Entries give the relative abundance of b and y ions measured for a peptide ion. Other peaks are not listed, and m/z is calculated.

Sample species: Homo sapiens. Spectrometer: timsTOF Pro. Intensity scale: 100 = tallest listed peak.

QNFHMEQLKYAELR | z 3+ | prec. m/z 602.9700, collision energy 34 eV
288.203 ... 38 y2, 394.163 ... 18 b6++, 417.246 ... 46 y3, 488.283 ... 29 y4, 527.236 ... 34 b4, 640.837 ... 67 y10++,
651.346 ... 100 y5, 658.277 ... 20 b5, 709.366 ... 42 y11++, 779.441 ... 55 y6, 782.901 ... 31 y12++, 787.319 ... 40 b6,
892.525 ... 29 y7, 915.378 ... 48 b7, 1020.584 ... 26 y8, 1028.462 ... 25 b8

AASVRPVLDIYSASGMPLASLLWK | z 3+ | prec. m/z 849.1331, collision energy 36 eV
446.276 ... 37 y3, 455.261 ... 51 b9++, 485.283 ... 54 b5, 511.803 ... 48 b10++, 559.360 ... 64 y4, 593.335 ... 48 b11++,
601.834 ... 55 y11++, 636.851 ... 100 b12++, 646.392 ... 40 y5, 715.886 ... 33 b14++, 717.429 ... 49 y6, 744.396 ... 53 b15++,
762.400 ... 47 y14++, 794.488 ... 34 b8, 830.513 ... 40 y7, 909.515 ... 37 b9, 927.566 ... 58 y8, 1022.599 ... 31 b10,
1115.628 ... 34 y10, 1202.660 ... 18 y11, 1272.695 ... 21 b12, 1273.697 ... 23 y12, 1343.732 ... 6 b13, 1487.785 ... 46 b15

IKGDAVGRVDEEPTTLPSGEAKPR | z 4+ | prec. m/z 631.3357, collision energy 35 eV
372.704 ... 97 y7++, 400.267 ... 64 y3, 421.230 ... 59 y8++, 477.772 ... 70 y9++, 485.272 ... 46 b5, 570.804 ... 71 b11++,
584.340 ... 23 b6, 635.325 ... 100 b12++, 657.368 ... 38 y6, 734.376 ... 84 b14++, 744.400 ... 59 y7, 784.899 ... 84 b15++,
841.441 ... 47 b16++, 841.453 ... 97 y8, 896.531 ... 23 b9, 954.537 ... 45 y9, 1011.558 ... 54 b10, 1026.516 ... 43 b20++

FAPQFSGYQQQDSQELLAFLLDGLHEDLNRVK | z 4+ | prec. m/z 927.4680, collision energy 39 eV
591.293 ... 100 b5, 629.409 ... 38 y5, 648.339 ... 35 y11++, 678.325 ... 31 b6, 761.423 ... 57 y13++, 870.476 ... 54 y15++,
927.018 ... 58 y16++, 983.560 ... 59 y17++, 1010.538 ... 46 y8, 1026.468 ... 86 b9, 1048.081 ... 35 y18++, 1295.670 ... 5 y11

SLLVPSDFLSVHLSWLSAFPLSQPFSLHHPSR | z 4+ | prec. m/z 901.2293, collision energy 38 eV
314.207 ... 87 b3, 359.204 ... 60 y3, 413.276 ... 65 b4, 496.263 ... 57 y4, 751.897 ... 56 y13++, 1077.559 ... 50 y9,
1097.563 ... 100 y19++, 1205.617 ... 60 y10, 1222.635 ... 74 y21++, 1502.786 ... 40 y13, 1503.275 ... 38 y26++